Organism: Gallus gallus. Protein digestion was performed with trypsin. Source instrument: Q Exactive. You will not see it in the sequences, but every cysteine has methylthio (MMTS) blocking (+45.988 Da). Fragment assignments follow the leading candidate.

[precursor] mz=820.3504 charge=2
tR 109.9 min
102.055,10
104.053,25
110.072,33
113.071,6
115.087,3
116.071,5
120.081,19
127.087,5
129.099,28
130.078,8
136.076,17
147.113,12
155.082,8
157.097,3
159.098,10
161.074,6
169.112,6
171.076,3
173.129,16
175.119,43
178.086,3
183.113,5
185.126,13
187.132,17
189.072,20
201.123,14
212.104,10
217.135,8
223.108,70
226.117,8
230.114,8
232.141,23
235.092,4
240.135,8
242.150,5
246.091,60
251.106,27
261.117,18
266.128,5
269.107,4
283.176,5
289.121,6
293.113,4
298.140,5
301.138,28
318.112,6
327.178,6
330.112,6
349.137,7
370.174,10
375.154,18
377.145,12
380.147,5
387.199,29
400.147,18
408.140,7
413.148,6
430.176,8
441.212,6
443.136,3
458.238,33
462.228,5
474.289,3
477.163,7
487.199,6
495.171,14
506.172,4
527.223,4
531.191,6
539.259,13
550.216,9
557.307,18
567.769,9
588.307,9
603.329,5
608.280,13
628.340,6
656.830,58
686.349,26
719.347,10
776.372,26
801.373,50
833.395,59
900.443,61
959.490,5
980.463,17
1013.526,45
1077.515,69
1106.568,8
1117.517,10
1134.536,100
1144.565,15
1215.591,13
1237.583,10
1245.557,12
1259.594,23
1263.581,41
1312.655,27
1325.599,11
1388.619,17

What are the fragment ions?
102.055 → E immonium
104.053 → M immonium
120.081 → F immonium
161.074 → a2
175.119 → y1
189.072 → b2
232.141 → y2
246.091 → b3
318.112 → internal-GME
506.172 → b5
539.259 → y10^2
567.769 → y11^2
588.307 → y5
719.347 → y6
776.372 → y7
833.395 → y8
980.463 → y9
1077.515 → y10
1117.517 → y11-NH3
1134.536 → y11
1245.557 → y12-H2O
1263.581 → y12

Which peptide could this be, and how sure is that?
MGGMEGPFGGMENIGR
Confidence: 90%
Other contenders: -
Another precursor seems to contribute: CLHMFLQDEVIDK, charge 2, m/z 818.88; its peaks: y1 147.113, b3 400.147, y4 474.289, b4 531.191, y9 1106.568